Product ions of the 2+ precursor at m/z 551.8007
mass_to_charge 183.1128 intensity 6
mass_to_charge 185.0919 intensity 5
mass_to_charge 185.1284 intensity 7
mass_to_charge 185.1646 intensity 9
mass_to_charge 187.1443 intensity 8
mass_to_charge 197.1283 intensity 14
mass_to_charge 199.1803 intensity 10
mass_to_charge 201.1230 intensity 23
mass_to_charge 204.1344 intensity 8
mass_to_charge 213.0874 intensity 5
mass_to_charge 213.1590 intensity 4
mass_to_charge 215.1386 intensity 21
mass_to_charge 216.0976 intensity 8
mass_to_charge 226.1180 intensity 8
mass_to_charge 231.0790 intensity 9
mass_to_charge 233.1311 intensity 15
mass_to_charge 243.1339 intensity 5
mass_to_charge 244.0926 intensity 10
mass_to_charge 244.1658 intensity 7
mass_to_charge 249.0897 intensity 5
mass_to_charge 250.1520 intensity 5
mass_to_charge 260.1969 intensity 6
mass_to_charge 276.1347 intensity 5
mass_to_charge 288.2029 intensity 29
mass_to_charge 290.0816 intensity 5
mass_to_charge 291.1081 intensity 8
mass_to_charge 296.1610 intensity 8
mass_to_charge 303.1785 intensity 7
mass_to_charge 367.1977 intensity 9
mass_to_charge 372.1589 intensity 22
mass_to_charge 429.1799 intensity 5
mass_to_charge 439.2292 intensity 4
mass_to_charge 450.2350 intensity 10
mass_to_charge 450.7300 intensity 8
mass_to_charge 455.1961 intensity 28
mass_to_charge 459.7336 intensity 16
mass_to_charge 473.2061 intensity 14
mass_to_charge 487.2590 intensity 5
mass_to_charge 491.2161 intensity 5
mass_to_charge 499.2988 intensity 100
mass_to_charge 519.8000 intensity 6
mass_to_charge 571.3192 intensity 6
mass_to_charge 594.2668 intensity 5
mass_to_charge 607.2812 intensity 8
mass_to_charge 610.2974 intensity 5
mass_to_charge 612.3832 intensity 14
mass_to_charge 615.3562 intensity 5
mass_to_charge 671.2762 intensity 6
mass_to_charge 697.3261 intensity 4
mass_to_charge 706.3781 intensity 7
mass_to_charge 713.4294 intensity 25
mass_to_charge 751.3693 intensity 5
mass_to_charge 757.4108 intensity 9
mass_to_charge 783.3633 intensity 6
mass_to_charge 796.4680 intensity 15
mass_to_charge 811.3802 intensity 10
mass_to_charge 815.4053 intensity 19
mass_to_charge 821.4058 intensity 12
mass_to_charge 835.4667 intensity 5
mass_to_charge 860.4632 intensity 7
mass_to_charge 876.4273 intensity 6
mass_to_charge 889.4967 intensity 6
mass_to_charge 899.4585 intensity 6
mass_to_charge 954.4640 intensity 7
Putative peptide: ELM[Oxidation]TLPVGAR (near certain, 99%)
PTMs: oxidation on M3
Calculated monoisotopic mass: 1101.5852 Da
Mass error: +1.5 ppm
Matched intensity: 36%
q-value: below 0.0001
Organism: Chlorobaculum tepidum
Neutral mass: 1101.587 Da
Stretches of unproven order: E1-L2, P6-V7, G8-R10
Peak annotations: 215.1386 -> a2; 243.1339 -> b2; 250.1520 -> y5^2; 303.1785 -> y3; 372.1589 -> b3-18; 473.2061 -> b4-18; 491.2161 -> b4; 499.2988 -> y5; 519.8000 -> p-64^2; 612.3832 -> y6; 713.4294 -> y7; 796.4680 -> y8-64; 860.4632 -> y8

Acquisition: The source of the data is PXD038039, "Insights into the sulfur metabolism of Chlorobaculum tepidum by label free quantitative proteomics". The analysed material came from Chlorobaculum tepidum TLS. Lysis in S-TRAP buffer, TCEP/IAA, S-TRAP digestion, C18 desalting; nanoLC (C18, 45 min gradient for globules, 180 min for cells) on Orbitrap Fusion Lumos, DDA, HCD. Recorded for this sample: material: whole cell lysate; time: 40 hours post incubation. The proteins were cleaved with trypsin. Fragmented by HCD.